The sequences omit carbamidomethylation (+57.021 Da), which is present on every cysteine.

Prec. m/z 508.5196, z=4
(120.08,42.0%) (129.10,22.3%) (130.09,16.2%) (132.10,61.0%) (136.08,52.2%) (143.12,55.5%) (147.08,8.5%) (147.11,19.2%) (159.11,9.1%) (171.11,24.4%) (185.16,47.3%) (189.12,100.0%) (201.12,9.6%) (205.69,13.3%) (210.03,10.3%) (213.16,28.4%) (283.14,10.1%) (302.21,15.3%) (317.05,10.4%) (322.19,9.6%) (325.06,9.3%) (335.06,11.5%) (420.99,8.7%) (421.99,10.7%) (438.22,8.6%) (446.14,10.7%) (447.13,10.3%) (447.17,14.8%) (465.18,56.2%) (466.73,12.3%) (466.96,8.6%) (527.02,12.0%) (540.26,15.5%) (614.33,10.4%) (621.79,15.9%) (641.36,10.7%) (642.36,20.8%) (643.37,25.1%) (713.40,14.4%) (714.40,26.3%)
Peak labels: y1 +K = 147.11 | y7^2 = 438.22 | y8^2 +G = 466.73 | y9^2 +F = 540.26 | y10^2 +Y = 621.79 | y1-H2O = 129.10 | y1-NH3 = 130.09 | Imm-F = 120.08 | Imm-Y = 136.08
Putative IDs:
  KLIFTSVYFGHDSELFK - 0.90
PTMs: none
Matched intensity: 23%
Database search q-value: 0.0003
Measured neutral mass: 2030.049 Da

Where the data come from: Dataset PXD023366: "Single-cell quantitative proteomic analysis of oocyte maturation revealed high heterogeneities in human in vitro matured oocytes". The specimen is from Homo sapiens. Single-cell label-free proteomics compared human oocytes at the germinal vesicle (immature) stage with metaphase II oocytes matured in vitro or in vivo, to describe protein changes during maturation and heterogeneity of in vitro matured oocytes. Several oocytes were often taken from the same donor. Conditions of this sample: material: oocyte (single cell); time: metaphase II; treatment: in vitro maturation. enzyme=trypsin. Which instrument and fragmentation? Q Exactive HF and HCD.